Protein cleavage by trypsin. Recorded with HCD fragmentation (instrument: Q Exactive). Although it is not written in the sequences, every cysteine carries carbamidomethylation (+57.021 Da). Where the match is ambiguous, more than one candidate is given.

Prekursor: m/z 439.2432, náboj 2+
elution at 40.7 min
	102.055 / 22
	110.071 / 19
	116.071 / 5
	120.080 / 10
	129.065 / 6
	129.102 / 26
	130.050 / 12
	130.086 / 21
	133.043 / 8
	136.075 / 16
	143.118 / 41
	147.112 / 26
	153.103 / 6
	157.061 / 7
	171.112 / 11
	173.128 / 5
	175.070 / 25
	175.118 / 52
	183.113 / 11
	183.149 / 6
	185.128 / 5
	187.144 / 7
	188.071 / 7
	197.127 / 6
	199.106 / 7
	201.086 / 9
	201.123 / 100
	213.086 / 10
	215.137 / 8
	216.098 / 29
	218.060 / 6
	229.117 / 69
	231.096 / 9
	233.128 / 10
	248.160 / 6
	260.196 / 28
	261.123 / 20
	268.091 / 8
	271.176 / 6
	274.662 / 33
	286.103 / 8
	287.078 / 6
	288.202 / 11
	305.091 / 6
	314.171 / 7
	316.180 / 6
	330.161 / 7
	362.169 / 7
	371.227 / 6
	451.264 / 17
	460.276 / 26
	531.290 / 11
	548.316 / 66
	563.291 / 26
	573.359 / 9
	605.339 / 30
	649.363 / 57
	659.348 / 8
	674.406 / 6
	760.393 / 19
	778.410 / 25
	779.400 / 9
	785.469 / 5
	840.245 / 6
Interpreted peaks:
175.118,y1
288.202,y2
451.264,y3
548.316,y4
274.662,y4++
649.363,y5
778.410,y6
229.117,b2
330.161,b3
271.176,y2-NH3
531.290,y4-NH3
316.180,y5-H2O++
760.393,y6-H2O
201.123,a2
171.112,internal TP-CO
199.106,internal TP
213.086,internal ET-H2O
231.096,internal ET
233.128,internal PY-CO
261.123,internal PY
362.169,internal TPY
102.055,immonium E
136.075,immonium Y
Rank 1: VETPYIR, 0.99
Chemical formula: C40H64N10O12
Error: +1.5 ppm
Matched intensity: 53%
Bond coverage: 6 of 6
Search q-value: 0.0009